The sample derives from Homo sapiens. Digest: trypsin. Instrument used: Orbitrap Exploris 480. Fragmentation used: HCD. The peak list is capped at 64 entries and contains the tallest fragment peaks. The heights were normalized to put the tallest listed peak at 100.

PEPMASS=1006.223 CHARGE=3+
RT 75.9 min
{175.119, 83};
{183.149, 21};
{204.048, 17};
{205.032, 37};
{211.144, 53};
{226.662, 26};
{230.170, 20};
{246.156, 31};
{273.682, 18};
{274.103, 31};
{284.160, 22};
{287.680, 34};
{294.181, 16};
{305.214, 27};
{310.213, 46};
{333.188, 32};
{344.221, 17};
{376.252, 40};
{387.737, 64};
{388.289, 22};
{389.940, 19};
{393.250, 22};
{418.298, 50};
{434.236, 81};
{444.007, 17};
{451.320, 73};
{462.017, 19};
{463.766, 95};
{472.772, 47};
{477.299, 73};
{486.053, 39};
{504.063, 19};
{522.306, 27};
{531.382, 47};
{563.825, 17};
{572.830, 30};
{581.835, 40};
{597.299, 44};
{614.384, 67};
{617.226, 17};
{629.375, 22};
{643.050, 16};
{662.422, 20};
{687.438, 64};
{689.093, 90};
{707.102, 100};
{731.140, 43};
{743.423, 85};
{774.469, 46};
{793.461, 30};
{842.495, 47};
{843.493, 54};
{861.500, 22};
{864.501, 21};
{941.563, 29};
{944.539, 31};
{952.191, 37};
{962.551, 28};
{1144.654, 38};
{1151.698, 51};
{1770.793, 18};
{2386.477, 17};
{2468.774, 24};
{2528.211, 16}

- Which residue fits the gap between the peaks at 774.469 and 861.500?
  For a gap of 87.031, the match is serine (S), with residue mass 87.032.

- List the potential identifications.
  [TMTpro]-ATPLSSTVTLSMSADVPLVVEYK[TMTpro] (99%)

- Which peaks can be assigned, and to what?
  743.423 [y3], 451.320 [y1], 477.299 [b2], 614.384 [y2], 687.438 [b4], 843.493 [b6-H2O], 1151.698 [y7], 842.495 [y4], 774.469 [b5], 310.213 [int VPL], 376.252 [b1], 1144.654 [b9-H2O], 274.103 [int SAD], 944.539 [b7-H2O], 941.563 [y5], 962.551 [b7], 305.214 [intact tag], 861.500 [b6]

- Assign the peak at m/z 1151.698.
  The annotation at m/z 1151.698 is y7, which stands for the last 7 residues (PLVVEYK), charge 1+.